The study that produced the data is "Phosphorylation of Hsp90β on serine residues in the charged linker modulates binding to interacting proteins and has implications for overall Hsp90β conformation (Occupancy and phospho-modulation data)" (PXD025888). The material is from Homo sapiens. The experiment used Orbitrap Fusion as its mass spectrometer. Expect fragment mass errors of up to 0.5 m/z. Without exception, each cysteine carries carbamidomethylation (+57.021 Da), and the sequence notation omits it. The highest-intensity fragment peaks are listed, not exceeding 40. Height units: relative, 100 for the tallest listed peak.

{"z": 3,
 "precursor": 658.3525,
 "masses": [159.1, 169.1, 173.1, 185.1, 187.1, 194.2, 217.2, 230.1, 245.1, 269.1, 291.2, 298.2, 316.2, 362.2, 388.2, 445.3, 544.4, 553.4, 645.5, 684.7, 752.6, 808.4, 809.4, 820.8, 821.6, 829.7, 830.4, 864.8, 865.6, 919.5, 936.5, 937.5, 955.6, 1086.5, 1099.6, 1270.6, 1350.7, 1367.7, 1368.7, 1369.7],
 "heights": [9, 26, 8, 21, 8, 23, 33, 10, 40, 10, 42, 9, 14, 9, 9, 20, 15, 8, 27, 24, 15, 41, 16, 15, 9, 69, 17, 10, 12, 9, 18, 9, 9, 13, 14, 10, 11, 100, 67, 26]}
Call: FPAPGK(+8.01)PGNYQYTVFLR(+10.01) (99%)
Calculated mass: 1972.0326 Da | Bonds covered: 13 of 16 | Organism: Homo sapiens
Peak assignments: y1 185.1, y2 298.2, y3 445.3, y4 544.4, y5 645.5, y6 808.4, y7 936.5, y8 1099.6, y10 1270.6, y11 1367.7, y11^2+ 684.7, y12^2+ 752.6, y14^2+ 829.7, y14^3+ 553.4, y15^2+ 864.8, b2 245.1, b3 316.2, y7-NH3 919.5, y11-NH3 1350.7, a2 217.2, y6 M+1 809.4, y7 M+1 937.5, y11 M+1 1368.7